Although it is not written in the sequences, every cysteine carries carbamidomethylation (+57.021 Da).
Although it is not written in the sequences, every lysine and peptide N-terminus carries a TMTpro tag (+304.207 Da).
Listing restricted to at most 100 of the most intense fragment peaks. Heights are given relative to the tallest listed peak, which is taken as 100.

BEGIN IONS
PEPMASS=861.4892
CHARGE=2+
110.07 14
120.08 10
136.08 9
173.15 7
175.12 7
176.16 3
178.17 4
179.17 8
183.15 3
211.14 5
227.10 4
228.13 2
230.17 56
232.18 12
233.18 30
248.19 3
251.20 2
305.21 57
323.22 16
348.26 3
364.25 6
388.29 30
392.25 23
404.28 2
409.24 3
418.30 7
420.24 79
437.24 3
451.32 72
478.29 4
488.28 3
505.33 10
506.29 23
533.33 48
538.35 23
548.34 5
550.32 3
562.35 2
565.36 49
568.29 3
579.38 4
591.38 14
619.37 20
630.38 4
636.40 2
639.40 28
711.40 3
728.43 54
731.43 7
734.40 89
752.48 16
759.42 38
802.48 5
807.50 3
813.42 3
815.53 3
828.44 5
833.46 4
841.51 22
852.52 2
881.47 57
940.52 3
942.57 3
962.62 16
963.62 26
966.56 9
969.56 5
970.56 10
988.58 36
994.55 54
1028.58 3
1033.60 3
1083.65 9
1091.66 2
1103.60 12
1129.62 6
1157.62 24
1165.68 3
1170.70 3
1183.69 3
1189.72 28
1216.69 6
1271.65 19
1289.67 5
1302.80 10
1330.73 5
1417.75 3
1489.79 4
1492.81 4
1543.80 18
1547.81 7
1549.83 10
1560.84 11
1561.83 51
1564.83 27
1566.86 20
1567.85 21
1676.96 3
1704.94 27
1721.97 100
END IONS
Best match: SNLDFLYNK [very strong]
Monoisotopic mass: 1720.9645 Da
Mass error: -0.4 ppm
Matched intensity: 48%
Measured neutral mass: 1720.964 Da
Identified fragments:
- 451.32: y_1 +K
- 565.36: y_2 +N
- 728.43: y_3 +Y
- 841.51: y_4 +L
- 988.58: y_5 +F
- 1103.60: y_6 +D
- 1216.69: y_7 +L
- 1330.73: y_8 +N
- 392.25: b_1 +S
- 506.29: b_2 +N
- 619.37: b_3 +L
- 734.40: b_4 +D
- 881.47: b_5 +F
- 994.55: b_6 +L
- 1157.62: b_7 +Y
- 1271.65: b_8 +N
- 548.34: y_2-NH3
- 711.40: y_3-NH3
- 488.28: b_2-H2O
- 364.25: a_1
- 478.29: a_2
- 591.38: a_3
- 966.56: a_6
- 1129.62: a_7
- 1721.97: prec
- 120.08: imm(F)
- 136.08: imm(Y)
- 305.21: cleaved tag

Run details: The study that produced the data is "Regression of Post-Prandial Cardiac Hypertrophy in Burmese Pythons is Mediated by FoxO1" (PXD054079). The sample comes from Python bivittatus. Experimental condition: material: heart ventricle tissue; mixed: pooled feeding timepoints (TMT multiplex). Digested with trypsin. Tandem mass spectra were obtained on Q Exactive HF-X. These are deconvoluted peaks, so an ion of higher charge, the precursor included, can appear at its 1+ m/z.